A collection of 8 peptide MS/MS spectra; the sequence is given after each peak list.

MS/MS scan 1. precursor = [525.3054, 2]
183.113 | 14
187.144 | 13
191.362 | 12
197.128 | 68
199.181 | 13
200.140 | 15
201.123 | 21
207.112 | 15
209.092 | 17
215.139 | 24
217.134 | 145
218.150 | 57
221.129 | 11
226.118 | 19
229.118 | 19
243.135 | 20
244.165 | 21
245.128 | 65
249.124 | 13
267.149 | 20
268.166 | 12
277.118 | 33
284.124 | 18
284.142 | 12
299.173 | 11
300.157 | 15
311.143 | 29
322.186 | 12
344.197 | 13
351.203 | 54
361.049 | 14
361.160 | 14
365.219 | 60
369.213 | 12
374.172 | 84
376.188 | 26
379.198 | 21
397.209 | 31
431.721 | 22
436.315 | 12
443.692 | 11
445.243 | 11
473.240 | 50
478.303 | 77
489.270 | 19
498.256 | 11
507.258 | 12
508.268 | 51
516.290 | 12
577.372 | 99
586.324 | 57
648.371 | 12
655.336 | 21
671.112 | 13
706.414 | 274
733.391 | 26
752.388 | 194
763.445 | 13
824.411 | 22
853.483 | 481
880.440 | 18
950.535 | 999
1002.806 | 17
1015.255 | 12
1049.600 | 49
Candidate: VPFEVLFAK
Assignment confidence: 0.99
Calculated mass: 1048.5957 Da | Mass error: +0.5 ppm | Backbone bonds with an ion: 7 of 8 | Protein: Nucleoside transporter FUN26 (FUN26, P31381) | Location: 332-340
Identified fragments: {"b2": 197.128, "y2-H2O": 200.140, "y2-NH3": 201.123, "internal PF-CO": 217.134, "y2": 218.150, "internal EV": 229.118, "internal PF": 245.128, "internal FE-CO": 249.124, "internal FE": 277.118, "b3": 344.197, "y3": 365.219, "internal PFE": 374.172, "internal FEV": 376.188, "a4": 445.243, "b4": 473.240, "y4": 478.303, "internal FEVL": 489.270, "y5": 577.372, "internal PFEVL": 586.324, "y6": 706.414, "internal PFEVLF": 733.391, "y7": 853.483, "y8": 950.535, "prec": 1049.600}

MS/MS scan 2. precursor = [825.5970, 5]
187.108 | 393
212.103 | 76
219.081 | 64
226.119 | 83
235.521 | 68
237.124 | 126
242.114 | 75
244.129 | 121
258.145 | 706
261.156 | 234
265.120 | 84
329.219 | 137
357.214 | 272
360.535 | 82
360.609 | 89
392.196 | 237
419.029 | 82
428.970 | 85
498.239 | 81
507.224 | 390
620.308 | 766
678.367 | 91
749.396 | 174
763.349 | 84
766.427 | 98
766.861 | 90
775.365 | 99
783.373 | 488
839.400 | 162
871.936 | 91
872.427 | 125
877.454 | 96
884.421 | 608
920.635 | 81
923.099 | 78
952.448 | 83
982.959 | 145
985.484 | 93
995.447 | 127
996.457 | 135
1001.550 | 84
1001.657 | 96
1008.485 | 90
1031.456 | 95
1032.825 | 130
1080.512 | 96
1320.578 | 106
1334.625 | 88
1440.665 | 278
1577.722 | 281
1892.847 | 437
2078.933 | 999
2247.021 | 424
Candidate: SVAVYSDPDKYSQHVTDADVSVPLHGTTAAQTYLDMNK
Assignment confidence: 0.90
Calculated mass: 4122.9481 Da | Mass error: +0.1 ppm | Backbone bonds with an ion: 12 of 37 | Protein: Urea amidolyase (DUR1,2, P32528) | Location: 659-696
Identified fragments: {"b2": 187.108, "internal TY-CO": 237.124, "y2-NH3": 244.129, "b3": 258.145, "y2": 261.156, "internal TY": 265.120, "a4": 329.219, "b4": 357.214, "y3": 392.196, "y4": 507.224, "y5": 620.308, "y14-H2O²⁺": 766.861, "y6": 783.373, "y16-H2O²⁺": 871.936, "y16-NH3²⁺": 872.427, "y7": 884.421, "y8-NH3": 995.447, "y8-NH3+i": 996.457, "b19-NH3²⁺": 1031.456, "b13": 1440.665, "b14": 1577.722, "b19": 2078.933, "b21-H2O": 2247.021}

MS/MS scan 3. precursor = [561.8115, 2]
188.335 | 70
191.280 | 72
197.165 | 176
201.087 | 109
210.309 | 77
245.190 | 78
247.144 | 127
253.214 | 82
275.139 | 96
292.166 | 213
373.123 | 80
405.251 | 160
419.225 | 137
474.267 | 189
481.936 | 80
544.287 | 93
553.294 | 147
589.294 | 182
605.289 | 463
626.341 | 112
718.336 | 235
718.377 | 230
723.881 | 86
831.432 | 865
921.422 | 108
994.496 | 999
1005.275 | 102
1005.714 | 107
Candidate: KYIIGESGQK
Assignment confidence: 0.90
Calculated mass: 1121.6081 Da | Mass error: +0.3 ppm | Backbone bonds with an ion: 4 of 9 | Protein: ATP-dependent RNA helicase DBP10 (DBP10, Q12389) | Location: 855-864
Identified fragments: {"b2-NH3": 275.139, "b2": 292.166, "b3": 405.251, "y4": 419.225, "prec-NH3²⁺": 553.294, "y6": 605.289, "y7": 718.377, "b8-NH3": 831.432}

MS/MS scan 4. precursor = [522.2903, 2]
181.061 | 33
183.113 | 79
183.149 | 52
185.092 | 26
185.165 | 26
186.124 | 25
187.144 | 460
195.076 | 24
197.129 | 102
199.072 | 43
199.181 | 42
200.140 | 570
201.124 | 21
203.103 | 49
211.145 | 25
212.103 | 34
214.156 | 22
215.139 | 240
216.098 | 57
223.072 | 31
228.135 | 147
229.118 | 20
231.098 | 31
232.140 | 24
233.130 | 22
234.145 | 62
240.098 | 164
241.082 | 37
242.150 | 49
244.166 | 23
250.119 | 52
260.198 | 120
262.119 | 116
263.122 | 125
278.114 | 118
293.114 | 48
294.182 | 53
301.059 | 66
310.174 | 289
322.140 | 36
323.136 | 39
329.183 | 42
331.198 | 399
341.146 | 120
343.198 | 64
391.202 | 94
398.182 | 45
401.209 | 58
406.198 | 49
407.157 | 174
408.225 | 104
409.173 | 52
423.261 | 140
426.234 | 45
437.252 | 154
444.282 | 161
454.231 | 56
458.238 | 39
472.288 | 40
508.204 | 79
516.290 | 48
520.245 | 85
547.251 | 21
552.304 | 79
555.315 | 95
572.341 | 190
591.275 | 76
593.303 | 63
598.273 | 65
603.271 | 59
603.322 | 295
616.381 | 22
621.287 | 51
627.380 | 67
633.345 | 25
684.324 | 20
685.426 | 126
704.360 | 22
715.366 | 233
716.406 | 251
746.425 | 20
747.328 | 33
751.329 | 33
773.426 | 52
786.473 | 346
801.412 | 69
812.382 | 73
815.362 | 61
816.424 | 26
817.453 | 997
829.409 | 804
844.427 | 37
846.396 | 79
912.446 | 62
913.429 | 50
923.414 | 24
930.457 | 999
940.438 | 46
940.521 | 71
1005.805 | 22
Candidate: EQTIQLPSK
Assignment confidence: 0.99
Calculated mass: 1042.5659 Da | Mass error: +0.2 ppm | Backbone bonds with an ion: 6 of 8 | Protein: 26S proteasome regulatory subunit RPN14 (RPN14, P53196) | Location: 277-285
Identified fragments: {"y2": 234.145, "b2-H2O": 240.098, "b2-NH3": 241.082, "y3": 331.198, "b3-H2O": 341.146, "y4": 444.282, "b4-H2O": 454.231, "y5-NH3": 555.315, "y5": 572.341, "y6": 685.426, "y7": 786.473}

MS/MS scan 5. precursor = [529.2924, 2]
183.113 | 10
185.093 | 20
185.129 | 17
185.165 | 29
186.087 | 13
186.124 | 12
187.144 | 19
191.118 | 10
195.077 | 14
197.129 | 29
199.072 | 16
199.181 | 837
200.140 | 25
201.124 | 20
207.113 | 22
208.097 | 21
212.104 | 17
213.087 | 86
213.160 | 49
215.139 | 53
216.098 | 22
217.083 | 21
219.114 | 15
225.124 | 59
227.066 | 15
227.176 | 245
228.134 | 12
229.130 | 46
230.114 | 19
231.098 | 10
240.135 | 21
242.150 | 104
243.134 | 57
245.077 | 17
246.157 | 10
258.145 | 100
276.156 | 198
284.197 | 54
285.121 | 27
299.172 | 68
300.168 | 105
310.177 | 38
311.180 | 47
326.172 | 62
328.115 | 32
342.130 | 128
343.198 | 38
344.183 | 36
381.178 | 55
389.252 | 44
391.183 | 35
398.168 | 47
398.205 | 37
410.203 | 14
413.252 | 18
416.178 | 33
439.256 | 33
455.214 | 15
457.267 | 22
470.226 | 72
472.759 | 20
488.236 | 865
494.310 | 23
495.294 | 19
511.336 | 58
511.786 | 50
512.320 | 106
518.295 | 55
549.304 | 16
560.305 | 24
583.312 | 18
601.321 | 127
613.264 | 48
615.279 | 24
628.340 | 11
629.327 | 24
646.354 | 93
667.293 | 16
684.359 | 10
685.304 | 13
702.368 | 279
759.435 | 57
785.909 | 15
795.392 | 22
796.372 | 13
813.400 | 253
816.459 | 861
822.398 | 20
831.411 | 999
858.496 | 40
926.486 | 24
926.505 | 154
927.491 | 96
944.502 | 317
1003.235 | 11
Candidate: IIETLPDEK
Assignment confidence: 0.99
Calculated mass: 1056.5703 Da | Mass error: -0.0 ppm | Backbone bonds with an ion: 7 of 8 | Protein: Tyrosine-protein phosphatase 3 (PTP3, P40048) | Location: 106-114
Identified fragments: {"internal PD-CO": 185.093, "internal TL-CO": 187.144, "internal TL-H2O": 197.129, "a2": 199.181, "internal PD": 213.087, "internal TL": 215.139, "internal DE-CO": 217.083, "internal IE-H2O": 225.124, "internal DE-H2O": 227.066, "b2": 227.176, "internal ET": 231.098, "internal IE": 243.134, "internal DE": 245.077, "y2-H2O": 258.145, "y2": 276.156, "internal LPD": 326.172, "internal PDE": 342.130, "internal IET": 344.183, "y3": 391.183, "b4-H2O": 439.256, "internal LPDE": 455.214, "b4": 457.267, "y4-H2O": 470.226, "y4": 488.236, "y5-H2O": 583.312, "y5": 601.321, "y6-H2O": 684.359, "y6": 702.368, "y7-H2O": 813.400, "y7": 831.411, "y8-H2O": 926.486, "y8": 944.502}

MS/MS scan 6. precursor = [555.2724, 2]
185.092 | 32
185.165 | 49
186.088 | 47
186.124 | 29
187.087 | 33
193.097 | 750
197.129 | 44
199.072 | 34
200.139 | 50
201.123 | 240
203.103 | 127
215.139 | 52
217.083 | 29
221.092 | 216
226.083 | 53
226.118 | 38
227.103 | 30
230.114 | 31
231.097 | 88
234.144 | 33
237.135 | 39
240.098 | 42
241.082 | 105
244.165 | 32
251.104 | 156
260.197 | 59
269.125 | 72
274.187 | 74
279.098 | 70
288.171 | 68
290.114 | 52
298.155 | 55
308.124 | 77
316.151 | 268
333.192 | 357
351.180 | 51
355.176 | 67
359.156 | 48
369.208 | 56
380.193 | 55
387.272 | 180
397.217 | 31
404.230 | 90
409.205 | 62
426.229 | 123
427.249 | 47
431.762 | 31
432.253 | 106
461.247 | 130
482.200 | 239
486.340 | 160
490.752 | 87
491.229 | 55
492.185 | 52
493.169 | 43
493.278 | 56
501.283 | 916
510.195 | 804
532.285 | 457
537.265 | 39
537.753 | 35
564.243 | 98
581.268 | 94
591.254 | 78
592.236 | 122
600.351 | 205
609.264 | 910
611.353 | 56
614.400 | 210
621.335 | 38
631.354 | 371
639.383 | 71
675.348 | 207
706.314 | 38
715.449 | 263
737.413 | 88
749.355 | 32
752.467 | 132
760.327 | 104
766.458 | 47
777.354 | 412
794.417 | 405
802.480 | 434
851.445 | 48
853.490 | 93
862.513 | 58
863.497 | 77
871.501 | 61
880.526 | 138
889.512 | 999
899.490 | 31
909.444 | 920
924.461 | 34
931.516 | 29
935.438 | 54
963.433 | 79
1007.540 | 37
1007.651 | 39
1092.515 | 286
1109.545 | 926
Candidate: [+42.0106]-SENHVPAWK
Assignment confidence: 0.99
Calculated mass: 1108.5302 Da | Mass error: +0.1 ppm | Backbone bonds with an ion: 8 of 8 | Protein: Uncharacterized protein YCR016W (YCR016W, P25617) | Location: 2-10
Identified fragments: {"a2": 231.097, "b2-H2O": 241.082, "y2": 333.192, "internal NHV": 351.180, "internal PAW": 355.176, "y6²⁺": 369.208, "y3": 404.230, "y7²⁺": 426.229, "a4": 482.200, "y8²⁺": 490.752, "b4-H2O": 492.185, "b4-NH3": 493.169, "y4": 501.283, "b4": 510.195, "a5": 581.268, "b5-H2O": 591.254, "b5-NH3": 592.236, "y5": 600.351, "b5": 609.264, "b6": 706.314, "y6": 737.413, "a7": 749.355, "b7-NH3": 760.327, "b7": 777.354, "y7": 851.445, "a8": 935.438, "b8": 963.433, "prec": 1109.545}

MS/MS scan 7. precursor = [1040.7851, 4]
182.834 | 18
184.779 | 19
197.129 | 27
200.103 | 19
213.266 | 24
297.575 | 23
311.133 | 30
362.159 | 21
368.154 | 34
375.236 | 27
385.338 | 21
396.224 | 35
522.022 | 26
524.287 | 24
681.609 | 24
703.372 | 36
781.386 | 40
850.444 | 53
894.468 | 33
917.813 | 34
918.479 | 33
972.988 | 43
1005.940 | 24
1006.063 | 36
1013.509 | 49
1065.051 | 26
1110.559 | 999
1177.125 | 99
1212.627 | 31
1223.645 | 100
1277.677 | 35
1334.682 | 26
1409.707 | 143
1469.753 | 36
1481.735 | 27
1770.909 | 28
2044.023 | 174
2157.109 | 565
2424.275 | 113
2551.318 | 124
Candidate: KYGSEDILSELVSEAVSHVLPVAQQAGEIPYFNVDSIR
Assignment confidence: 0.90
Calculated mass: 4159.1114 Da | Mass error: -0.0 ppm | Backbone bonds with an ion: 13 of 37 | Protein: T-complex protein 1 subunit theta (CCT8, P47079) | Location: 171-208
Identified fragments: {"internal PV": 197.129, "internal AQ": 200.103, "y3": 375.236, "internal PVAQ": 396.224, "internal PVAQQ": 524.287, "y6": 703.372, "y7": 850.444, "b26³⁺": 917.813, "b18²⁺": 972.988, "y8": 1013.509, "y9": 1110.559, "b22²⁺": 1177.125, "b23²⁺": 1212.627, "y10": 1223.645, "b12": 1334.682, "y12": 1409.707, "b19": 2044.023, "b20": 2157.109, "b23": 2424.275}

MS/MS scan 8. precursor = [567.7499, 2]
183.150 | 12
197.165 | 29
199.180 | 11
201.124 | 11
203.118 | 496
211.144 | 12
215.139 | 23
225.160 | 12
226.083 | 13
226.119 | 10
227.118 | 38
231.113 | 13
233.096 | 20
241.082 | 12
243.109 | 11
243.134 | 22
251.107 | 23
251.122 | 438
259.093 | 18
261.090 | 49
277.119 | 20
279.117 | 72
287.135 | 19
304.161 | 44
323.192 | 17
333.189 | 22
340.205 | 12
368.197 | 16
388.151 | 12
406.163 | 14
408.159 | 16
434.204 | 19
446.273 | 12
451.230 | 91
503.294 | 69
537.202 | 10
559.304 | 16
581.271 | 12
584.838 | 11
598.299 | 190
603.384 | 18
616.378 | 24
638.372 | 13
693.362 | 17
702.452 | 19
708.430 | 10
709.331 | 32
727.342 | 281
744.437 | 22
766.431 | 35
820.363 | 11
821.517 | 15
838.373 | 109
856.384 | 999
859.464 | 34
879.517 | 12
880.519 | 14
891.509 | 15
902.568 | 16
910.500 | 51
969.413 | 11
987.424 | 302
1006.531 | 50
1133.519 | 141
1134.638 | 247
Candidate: FMEEFFER
Assignment confidence: 0.99
Calculated mass: 1133.4852 Da | Mass error: +0.1 ppm | Backbone bonds with an ion: 6 of 7 | Protein: Phenylalanine--tRNA ligase alpha subunit (FRS2, P15625) | Location: 392-399
Identified fragments: {"internal ME-CO": 233.096, "internal EE-H2O": 241.082, "a2": 251.122, "internal EE": 259.093, "internal ME": 261.090, "internal EF": 277.119, "b2": 279.117, "y2-NH3": 287.135, "y2": 304.161, "internal EEF-H2O": 388.151, "internal EEF": 406.163, "b3": 408.159, "y3-NH3": 434.204, "y3": 451.230, "b4": 537.202, "y4-NH3": 581.271, "y4": 598.299, "y5-H2O": 709.331, "y5": 727.342, "y6-H2O": 838.373, "y6": 856.384, "y7-H2O": 969.413, "y7": 987.424}

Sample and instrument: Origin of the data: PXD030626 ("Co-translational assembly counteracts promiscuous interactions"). Sampled organism(s): Saccharomyces cerevisiae. The proteins had been digested by trypsin. Instrument | Orbitrap Fusion Lumos. Fragment peaks have been charge-reduced to 1+ wherever their charge could be determined.